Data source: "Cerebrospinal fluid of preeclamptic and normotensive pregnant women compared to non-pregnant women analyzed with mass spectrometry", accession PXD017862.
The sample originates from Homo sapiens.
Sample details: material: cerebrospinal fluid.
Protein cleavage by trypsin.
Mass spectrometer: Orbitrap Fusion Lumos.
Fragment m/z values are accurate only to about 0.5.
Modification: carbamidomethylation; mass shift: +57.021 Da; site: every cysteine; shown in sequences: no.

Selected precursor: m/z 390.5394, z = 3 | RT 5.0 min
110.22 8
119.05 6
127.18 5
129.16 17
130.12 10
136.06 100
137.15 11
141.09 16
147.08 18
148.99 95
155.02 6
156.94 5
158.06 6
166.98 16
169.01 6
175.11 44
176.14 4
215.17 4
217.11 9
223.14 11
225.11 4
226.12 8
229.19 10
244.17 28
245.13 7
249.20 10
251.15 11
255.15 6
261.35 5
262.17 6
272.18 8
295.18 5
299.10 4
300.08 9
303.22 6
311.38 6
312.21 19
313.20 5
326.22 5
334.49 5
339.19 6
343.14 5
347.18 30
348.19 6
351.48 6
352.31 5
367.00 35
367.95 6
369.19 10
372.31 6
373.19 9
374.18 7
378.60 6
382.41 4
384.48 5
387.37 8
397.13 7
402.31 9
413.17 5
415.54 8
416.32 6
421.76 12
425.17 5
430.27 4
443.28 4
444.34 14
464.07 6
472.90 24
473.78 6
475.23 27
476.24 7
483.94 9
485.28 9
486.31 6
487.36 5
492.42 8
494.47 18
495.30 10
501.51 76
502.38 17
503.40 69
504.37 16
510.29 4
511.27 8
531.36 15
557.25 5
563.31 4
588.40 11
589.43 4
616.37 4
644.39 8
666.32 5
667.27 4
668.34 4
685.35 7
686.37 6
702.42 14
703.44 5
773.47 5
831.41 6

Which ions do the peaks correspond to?
141.09 is a2 | 169.01 is b2 | 175.11 is y1 | 226.12 is b3 | 312.21 is a5 | 347.18 is y3 | 367.00 is y12+++ | 397.13 is b6 | 444.34 is y9++ | 472.90 is y10++ | 475.23 is y4 | 476.24 is y4 isotope | 501.51 is y11++ | 588.40 is y5 | 589.43 is y5 isotope | 702.42 is y6 | 703.44 is y6 isotope | 773.47 is y7

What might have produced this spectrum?
- APGGGGANLKGDR	confident

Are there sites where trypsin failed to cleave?
Yes; the enzyme missed 1, after K10.

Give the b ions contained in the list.
b2, b3 and b6.

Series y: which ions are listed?
y1, y3, y4, y5, y6, y7, y9, y10, y11 and y12.